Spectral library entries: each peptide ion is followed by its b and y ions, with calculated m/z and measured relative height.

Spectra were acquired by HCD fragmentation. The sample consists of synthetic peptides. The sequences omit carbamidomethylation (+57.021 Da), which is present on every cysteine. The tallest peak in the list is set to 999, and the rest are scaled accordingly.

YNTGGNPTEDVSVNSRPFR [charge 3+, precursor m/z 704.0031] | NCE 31
175.119 99 y1+
278.114 257 b2+
288.174 2 y4++
331.690 5 y5++
379.161 45 b3+
388.712 8 y6++
419.240 58 y3+
438.246 8 y7++
481.762 17 y8++
531.296 162 y9++
575.341 7 y4+
588.810 66 y10++
607.247 19 b6+
653.331 47 y11++
662.373 29 y5+
752.381 999 y13++
776.416 42 y6+
809.403 157 y14++
837.913 173 y15++
866.424 495 y16++
875.485 10 y7+
916.948 652 y17++
934.390 12 b9+
962.517 3 y8+
973.969 114 y18++
1061.585 38 y9+
1148.485 2 b11+
1176.612 4 y10+
1406.702 2 y12+
1503.755 4 y13+

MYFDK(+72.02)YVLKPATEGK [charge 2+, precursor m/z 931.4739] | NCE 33
147.113 113 y1+
204.134 239 y2+
295.111 305 b2+
333.177 144 y3+
434.225 171 y4+
557.206 126 b4+
602.314 999 y6+
653.374 74 y11++
730.409 315 y7+
757.323 117 b5+
784.422 113 y13++
843.493 287 y8+
920.386 121 b6+
942.562 305 y9+
1105.625 299 y10+
1420.768 137 y12+

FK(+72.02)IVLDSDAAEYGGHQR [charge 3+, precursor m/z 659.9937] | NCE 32
175.119 192 y1+
220.622 18 y3++
249.133 29 y4++
277.643 34 y5++
303.178 161 y2+
337.218 27 b5++
348.192 999 b2+
359.175 158 y6++
394.731 72 b6++
423.696 42 y7++
438.247 8 b7++
440.236 59 y3+
459.215 52 y8++
461.276 339 b3+
494.733 64 y9++
495.761 29 b8++
497.258 143 y4+
531.279 34 b9++
552.247 100 y10++
554.279 615 y5+
560.344 217 b4+
566.798 9 b10++
595.763 137 y11++
631.319 2 b11++
653.276 189 y12++
673.428 147 b5+
709.818 274 y13++
717.343 543 y6+
759.353 159 y14++
788.455 70 b6+
815.895 143 y15++
846.385 434 y7+
875.487 7 b7+
915.953 37 y16++
917.422 364 y8+
988.460 164 y9+
990.514 111 b8+
1061.551 33 b9+
1103.486 97 y10+
1132.589 9 b10+
1190.518 98 y11+
1305.545 196 y12+
1418.630 170 y13+
1517.698 16 y14+

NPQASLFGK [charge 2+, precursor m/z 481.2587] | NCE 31
147.113 392 y1+
204.134 493 y2+
212.103 85 b2+
340.162 128 b3+
351.203 367 y3+
375.711 24 y7++
411.199 32 b4+
424.237 999 y8++
464.287 144 y4+
551.319 199 y5+
622.356 602 y6+
750.414 305 y7+
758.383 4 b7+
815.405 5 b8+

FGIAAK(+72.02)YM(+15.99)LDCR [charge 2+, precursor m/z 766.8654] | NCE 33
175.119 642 y1+
205.097 765 b2+
318.181 999 b3+
389.218 349 b4+
460.255 167 b5+
1385.655 56 y11+

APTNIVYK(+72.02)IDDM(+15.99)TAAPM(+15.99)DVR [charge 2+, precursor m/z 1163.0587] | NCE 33
169.097 177 b2+
175.119 452 y1+
270.145 152 b3+
274.187 999 y2+
384.188 515 b4+
497.272 556 b5+
596.340 296 b6+
633.302 648 y5+
704.340 275 y6+
759.404 125 b7+
775.377 179 y7+
959.520 89 b8+
1023.460 160 y9+
1253.514 210 y11+
1366.598 183 y12+
1729.777 149 y14+

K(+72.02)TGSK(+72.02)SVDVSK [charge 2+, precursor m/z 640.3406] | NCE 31
147.113 565 y1+
234.145 521 y2+
302.171 744 b2+
333.213 623 y3+
359.193 73 b3+
417.732 81 y7++
446.225 84 b4+
448.240 156 y4+
461.248 42 y8++
540.283 36 y10++
547.309 243 y5+
567.288 241 b10++
634.341 299 y6+
733.373 98 b6+
834.457 141 y7+
921.489 233 y8+
947.468 321 b8+
978.510 999 y9+
1046.536 149 b9+
1079.558 430 y10+
1133.568 194 b10+

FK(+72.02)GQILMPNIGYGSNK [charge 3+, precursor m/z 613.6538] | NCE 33
147.113 67 y1+
261.156 88 y2+
313.151 27 y6++
348.188 280 y3+
348.192 280 b2+
380.224 14 b6++
405.209 291 y4+
405.213 291 b3+
475.241 321 y9++
533.272 364 b4+
540.761 19 y10++
568.273 195 y5+
625.294 692 y6+
646.356 597 b5+
738.378 330 y7+
759.440 254 b6+
852.421 266 y8+
890.480 70 b7+
949.474 999 y9+
1080.514 103 y10+

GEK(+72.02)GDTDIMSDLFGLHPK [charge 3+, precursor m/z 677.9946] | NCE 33
147.113 334 y1+
187.071 78 b2+
244.166 37 y2+
387.187 86 b3+
444.209 282 b4+
660.284 40 b6+
794.887 101 y14++
811.482 61 y7+
823.398 999 y15++
923.456 31 y16++

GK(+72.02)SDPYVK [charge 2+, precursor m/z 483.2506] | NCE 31
147.113 360 y1+
246.181 278 y2+
258.145 531 b2+
311.166 12 y5++
345.177 115 b3+
409.245 65 y3+
454.740 48 y7++
460.204 33 b4+
506.297 999 y4+
557.257 7 b5+
621.324 64 y5+
708.356 753 y6+
720.320 45 b6+
819.388 49 b7+
908.472 2 y7+

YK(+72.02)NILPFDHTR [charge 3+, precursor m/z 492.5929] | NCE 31
175.119 142 y1+
207.116 43 y3++
264.630 25 y4++
276.167 73 y2+
296.160 4 b4++
352.703 8 b5++
364.187 317 b2+
386.690 443 y6++
401.229 17 b6++
413.226 289 y3+
443.233 136 y7++
478.230 532 b3+
528.253 180 y4+
556.796 27 y9++
591.314 308 b4+
675.321 187 y5+
704.398 34 b5+
772.374 999 y6+
801.451 5 b6+
885.458 103 y7+
998.542 19 y8+
1112.585 5 y9+

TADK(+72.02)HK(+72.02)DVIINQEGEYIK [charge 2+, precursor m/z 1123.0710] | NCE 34
147.113 603 y1+
260.197 492 y2+
423.260 703 y3+
609.324 640 y5+
625.294 738 b5+
738.367 333 y6+
825.410 366 b6+
940.437 748 b7+
980.468 504 y8+
1039.505 999 b8+
1093.552 554 y9+
1152.589 817 b9+
1206.636 316 y10+
1420.732 383 y12+
1620.848 284 y13+